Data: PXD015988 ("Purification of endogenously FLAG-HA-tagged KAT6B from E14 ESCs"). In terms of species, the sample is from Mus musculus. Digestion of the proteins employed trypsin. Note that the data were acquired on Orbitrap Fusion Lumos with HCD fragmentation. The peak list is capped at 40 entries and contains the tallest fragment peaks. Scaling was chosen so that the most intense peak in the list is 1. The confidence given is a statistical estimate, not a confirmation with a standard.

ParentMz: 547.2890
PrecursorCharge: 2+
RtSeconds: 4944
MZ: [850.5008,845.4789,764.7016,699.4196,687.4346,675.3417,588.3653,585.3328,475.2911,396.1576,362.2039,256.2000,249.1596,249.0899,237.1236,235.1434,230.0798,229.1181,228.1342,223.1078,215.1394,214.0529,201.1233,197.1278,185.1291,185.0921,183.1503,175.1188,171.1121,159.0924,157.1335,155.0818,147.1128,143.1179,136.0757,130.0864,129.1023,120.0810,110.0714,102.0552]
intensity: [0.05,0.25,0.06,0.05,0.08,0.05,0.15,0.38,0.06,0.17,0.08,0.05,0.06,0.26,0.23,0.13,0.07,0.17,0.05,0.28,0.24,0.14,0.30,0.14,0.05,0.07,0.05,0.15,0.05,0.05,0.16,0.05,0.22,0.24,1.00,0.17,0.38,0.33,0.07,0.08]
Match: TM[+15.9949]FLPLAER
Confidence in the match: very strong
PTMs: oxidation on M2; Calculated monoisotopic mass: 1092.5638 Da; Error: -0.3 ppm; Backbone bonds with an ion: 4 of 8; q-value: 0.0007; Protein: N-alpha-acetyltransferase 25, NatB auxiliary subunit (Naa25, Q8BWZ3); Neutral mass: 1092.563 Da; Order not fixed by the main ion series: T1-M2, P5-E8
Fragment annotation: 102.0552 is immonium E; 120.0810 is immonium F; 175.1188 is y1; 185.0921 is b2-CH4SO; 249.0899 is b2; 396.1576 is b3; 585.3328 is y5; 845.4789 is y7